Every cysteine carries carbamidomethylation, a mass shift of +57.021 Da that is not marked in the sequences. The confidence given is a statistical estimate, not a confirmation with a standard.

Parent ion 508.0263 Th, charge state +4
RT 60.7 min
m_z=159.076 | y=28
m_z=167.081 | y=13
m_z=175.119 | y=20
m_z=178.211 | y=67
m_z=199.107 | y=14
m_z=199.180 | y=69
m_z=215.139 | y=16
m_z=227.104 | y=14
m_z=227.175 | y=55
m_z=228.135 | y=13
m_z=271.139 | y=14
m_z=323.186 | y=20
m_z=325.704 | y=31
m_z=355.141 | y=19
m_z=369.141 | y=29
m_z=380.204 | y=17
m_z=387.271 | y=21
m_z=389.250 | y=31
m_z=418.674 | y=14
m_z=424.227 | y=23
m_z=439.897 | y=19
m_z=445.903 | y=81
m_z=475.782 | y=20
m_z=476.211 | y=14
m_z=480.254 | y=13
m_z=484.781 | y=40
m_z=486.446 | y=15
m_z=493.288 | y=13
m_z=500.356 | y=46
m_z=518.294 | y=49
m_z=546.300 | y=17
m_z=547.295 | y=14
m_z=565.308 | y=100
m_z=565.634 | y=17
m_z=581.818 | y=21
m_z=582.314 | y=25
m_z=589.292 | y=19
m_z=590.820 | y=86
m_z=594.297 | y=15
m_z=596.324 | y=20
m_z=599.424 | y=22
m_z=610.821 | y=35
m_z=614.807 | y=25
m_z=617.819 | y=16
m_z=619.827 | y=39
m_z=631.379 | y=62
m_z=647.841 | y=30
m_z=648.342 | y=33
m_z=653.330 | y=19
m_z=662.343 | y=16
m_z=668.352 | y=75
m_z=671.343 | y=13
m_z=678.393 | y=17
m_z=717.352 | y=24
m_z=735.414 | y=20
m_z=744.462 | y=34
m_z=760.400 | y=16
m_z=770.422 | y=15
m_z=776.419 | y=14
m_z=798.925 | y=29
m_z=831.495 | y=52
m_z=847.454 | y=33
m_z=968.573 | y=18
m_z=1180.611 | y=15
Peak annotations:
  175.119 y1 +R
  389.250 y3 +TL
  518.294 y4 +E
  631.379 y5 +I
  744.462 y6 +I
  831.495 y7 +S
  484.781 y8++ +H
  590.820 y10++ +PD
  647.841 y11++ +N
  596.324 y15+++
  380.204 b2 +K[GG]H
  493.288 b3 +L
  735.414 b5 +EI
  581.818 y10-H2O++
  760.400 y13-NH3++
  648.342 y11++ iso1
Likeliest peptide: K[GG]HLEINPDHSIIETLR
Confidence: 99%
Mods: a diglycine remnant of ubiquitin on K1
Elemental formula: C88H145N27O28
Share of listed intensity explained: 30%
Source protein: Heat shock protein HSP 90-alpha (HSP90AA1, P07900)
Protein positions: 632-647
Taxon: Homo sapiens
Order not shown by the fragments: E4-I5, P7-D8, T14-L15

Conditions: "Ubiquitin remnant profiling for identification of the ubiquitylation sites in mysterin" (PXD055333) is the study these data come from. The biological source of the sample is Homo sapiens. Sample conditions: strain: HEK293T; material: cells; genotype: mysterin RING finger and ATPase mutant (H4014N/K2426A/K2775A) overexpression; extract: K-ε-GG ubiquitin remnant peptide enrichment. Cleavage enzyme: trypsin. Instrument = Orbitrap Fusion Lumos; fragmentation = HCD.